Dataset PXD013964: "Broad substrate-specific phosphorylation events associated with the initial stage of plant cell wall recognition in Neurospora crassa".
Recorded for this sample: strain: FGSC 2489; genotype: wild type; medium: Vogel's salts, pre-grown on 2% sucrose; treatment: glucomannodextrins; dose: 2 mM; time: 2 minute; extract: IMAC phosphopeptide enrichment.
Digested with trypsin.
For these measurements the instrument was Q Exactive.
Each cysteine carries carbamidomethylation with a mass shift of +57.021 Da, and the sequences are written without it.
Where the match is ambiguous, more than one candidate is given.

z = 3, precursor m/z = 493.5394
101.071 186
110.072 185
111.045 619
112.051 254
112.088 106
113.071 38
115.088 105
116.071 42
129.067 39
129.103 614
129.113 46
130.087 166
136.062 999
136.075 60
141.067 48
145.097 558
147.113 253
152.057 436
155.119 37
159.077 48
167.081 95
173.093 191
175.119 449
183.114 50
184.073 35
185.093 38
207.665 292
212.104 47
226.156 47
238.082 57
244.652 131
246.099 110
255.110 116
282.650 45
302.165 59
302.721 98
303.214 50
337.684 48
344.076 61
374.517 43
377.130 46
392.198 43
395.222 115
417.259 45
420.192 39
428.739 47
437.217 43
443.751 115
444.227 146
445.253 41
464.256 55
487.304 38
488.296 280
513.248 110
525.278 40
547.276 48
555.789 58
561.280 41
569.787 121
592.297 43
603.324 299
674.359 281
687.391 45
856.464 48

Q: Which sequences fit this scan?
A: TAS(ph)NAS(ph)LADANKR (good); else T(ph)ASNAS(ph)LADANKR (speculative)
These differ only in where the modification sits.

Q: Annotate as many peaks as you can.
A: {"imm. R-NH3": 112.088, "imm. R": 129.113, "a2+": 145.097, "b2+": 173.093, "y1+": 175.119, "y4++": 244.652, "y5++": 302.165, "y2+": 303.214, "y6++": 337.684, "y3+": 417.259, "y8-H3PO4++": 428.739, "y9-H3PO4++": 464.256, "y4+": 488.296, "y9++": 513.248, "y5+": 603.324, "y6+": 674.359, "y8-H3PO4+": 856.464}

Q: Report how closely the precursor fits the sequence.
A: Using the theoretical m/z of 493.5394, one obtains an error of 0.0 ppm.

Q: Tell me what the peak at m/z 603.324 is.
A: The ion y5+ accounts for m/z 603.324: the last 5 residues (DANKR), charge 1+.

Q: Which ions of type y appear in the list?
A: y1, y2, y3, y4, y5, y6 and y9.

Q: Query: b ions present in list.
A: b2.